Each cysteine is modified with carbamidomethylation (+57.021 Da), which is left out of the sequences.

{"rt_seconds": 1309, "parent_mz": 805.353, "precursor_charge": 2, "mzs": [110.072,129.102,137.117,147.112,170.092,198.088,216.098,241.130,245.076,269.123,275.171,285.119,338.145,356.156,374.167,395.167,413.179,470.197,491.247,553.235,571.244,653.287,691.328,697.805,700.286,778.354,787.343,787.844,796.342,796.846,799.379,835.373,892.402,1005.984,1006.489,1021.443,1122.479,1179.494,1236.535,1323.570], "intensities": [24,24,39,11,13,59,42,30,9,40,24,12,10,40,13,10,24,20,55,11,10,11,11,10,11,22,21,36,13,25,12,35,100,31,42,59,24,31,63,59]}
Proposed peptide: GGTASGGTEGGSAESEGAK
Match confidence: 0.99
Modified residues: none | Chemical formula: C61H100N20O31 | Bond coverage: 12 of 18 | From protein: Heterogeneous nuclear ribonucleoprotein D0 (HNRNPD, Q14103) | Protein's organism: Homo sapiens | Measured neutral mass: 1608.691 Da
Peak identities: 892.402 = y10; 1236.535 = y14; 1323.570 = y15; 198.088 = b3-H2O; 1021.443 = y11; 491.247 = y5; 216.098 = b3; 356.156 = b5-H2O; 269.123 = b4-H2O; 835.373 = y9; 796.846 = parent-NH3^2+; 413.179 = b6-H2O; 129.102 = y1-H2O; 1122.479 = y12; 275.171 = y3; 778.354 = y8; 470.197 = b7-H2O; 796.342 = parent-H2O^2+; 374.167 = b5; 147.112 = y1; 700.286 = b9-H2O; 553.235 = y12-NH3^2+; 691.328 = y7; 653.287 = y15-H2O^2+; 697.805 = y16^2+; 571.244 = b8-H2O

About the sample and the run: Species sampled: Homo sapiens. Sample conditions: material: formalin-fixed paraffin-embedded tumor tissue; clinical group: diffuse large B-cell lymphoma; mixed: patient tumor and super-SILAC cell line standard; extract: tryptic peptides, strong anion exchange fractionation. The fragments were produced by HCD.